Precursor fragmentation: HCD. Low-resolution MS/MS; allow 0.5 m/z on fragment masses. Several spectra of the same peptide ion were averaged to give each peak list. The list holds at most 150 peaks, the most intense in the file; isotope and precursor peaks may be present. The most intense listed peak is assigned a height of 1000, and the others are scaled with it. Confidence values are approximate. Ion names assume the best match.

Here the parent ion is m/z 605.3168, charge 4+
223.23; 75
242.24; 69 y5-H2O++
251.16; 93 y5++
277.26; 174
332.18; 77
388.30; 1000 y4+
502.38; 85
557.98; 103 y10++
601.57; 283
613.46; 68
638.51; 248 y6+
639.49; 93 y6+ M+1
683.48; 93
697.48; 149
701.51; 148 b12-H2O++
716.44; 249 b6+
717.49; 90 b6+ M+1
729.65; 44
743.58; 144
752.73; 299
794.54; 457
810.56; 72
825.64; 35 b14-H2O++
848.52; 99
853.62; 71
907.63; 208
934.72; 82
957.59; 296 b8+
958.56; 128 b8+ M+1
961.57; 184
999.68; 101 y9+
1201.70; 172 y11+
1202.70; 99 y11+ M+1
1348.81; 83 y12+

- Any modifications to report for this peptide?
  Nope.

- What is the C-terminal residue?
  K, lysine.

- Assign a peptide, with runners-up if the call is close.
  YPSRPDIQIFSDFTLHIPSGK 99%

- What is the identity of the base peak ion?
  It is y4+ at m/z 388.30: the last 4 residues (PSGK), charge 1+.

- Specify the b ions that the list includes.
  b6 and b8.

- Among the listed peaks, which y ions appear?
  y4, y5, y6, y9, y10, y11 and y12.

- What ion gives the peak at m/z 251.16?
  That's y5++ at m/z 251.16, in other words the last 5 residues (IPSGK), charge 2+.